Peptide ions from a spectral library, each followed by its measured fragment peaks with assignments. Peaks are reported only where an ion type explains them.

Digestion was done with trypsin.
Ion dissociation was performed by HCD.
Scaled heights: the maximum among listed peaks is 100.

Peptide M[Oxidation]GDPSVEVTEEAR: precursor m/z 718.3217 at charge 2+
141.066	14	b2-CH4SO
157.097	4	int(PS-CO)
158.092	2	y1-NH3
167.081	3	int(PS-H2O)
175.119	15	y1
177.069	4	a2
185.092	10	int(PS)
187.107	2	int(SV)
201.123	2	int(VT)
205.064	45	b2
231.097	2	int(TE)
246.156	11	y2
256.094	21	b3-CH4SO
266.150	4	int(PSV-H2O)
284.159	2	int(PSV)
302.081	5	b3-H2O
320.092	39	b3
375.197	5	y3
413.206	6	int(PSVE)
504.245	4	y4
558.777	8	y10^2+
585.240	2	b6-H2O
605.292	16	y5
704.360	19	y6
815.385	3	y7-H2O
833.401	38	y7
932.475	18	y8
1019.503	20	y9
1116.555	100	y10
1231.580	4	y11
1288.599	4	y12
Probability correct: 99%

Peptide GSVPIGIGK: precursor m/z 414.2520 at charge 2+
117.066	7	a2
127.050	10	b2-H2O
129.103	14	y1-H2O
130.087	8	y1-NH3
143.119	3	int(IG-CO)
145.061	9	b2
147.113	14	y1
171.113	10	int(IG)
183.150	28	int(PI-CO)
186.124	8	y2-H2O
187.109	2	y2-NH3
197.129	2	int(VP)
204.135	29	y2
211.144	13	int(PI)
216.134	2	a3
226.119	26	b3-H2O
228.136	2	int(GIG)
268.166	38	int(PIG)
292.692	42	y6^2+
317.220	10	y3
342.228	2	y7^2+
374.240	52	y4
381.250	18	int(PIGI)
438.276	4	int(PIGIG)
487.325	21	y5
584.378	100	y6
683.447	6	y7
Probability correct: 99%